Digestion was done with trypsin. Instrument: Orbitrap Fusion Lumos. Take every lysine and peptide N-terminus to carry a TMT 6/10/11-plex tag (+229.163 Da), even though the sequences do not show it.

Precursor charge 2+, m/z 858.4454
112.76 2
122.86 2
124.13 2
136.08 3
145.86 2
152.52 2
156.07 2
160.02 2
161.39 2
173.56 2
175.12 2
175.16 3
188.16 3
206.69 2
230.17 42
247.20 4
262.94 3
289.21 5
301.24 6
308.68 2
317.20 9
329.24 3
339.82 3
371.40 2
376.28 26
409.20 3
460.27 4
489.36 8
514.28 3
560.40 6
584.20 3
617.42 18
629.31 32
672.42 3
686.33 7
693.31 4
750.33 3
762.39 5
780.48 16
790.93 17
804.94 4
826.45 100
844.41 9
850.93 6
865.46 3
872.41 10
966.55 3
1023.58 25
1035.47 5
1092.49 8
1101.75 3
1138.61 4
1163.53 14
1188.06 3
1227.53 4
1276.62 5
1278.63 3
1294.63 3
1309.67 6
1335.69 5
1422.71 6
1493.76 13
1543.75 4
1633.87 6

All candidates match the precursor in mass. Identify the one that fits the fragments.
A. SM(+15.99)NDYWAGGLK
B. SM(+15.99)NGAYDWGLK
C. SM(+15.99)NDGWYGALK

C fits best.

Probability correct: 99%
Assignments: 136.08 immonium Y; 230.17 tag ion; 289.21 a1; 317.20 b1; 376.28 y1; 489.36 y2; 514.28 b3-CH4SO; 560.40 y3; 617.42 y4; 629.31 b4-CH4SO; 686.33 b5-CH4SO; 693.31 b4; 750.33 b5; 780.48 y5; 826.45 prec-CH4SO^2; 872.41 b6-CH4SO; 1023.58 y7; 1035.47 b7-CH4SO; 1092.49 b8-CH4SO; 1138.61 y8; 1163.53 b9-CH4SO; 1227.53 b9; 1276.62 b10-CH4SO; 1335.69 y10-CH4SO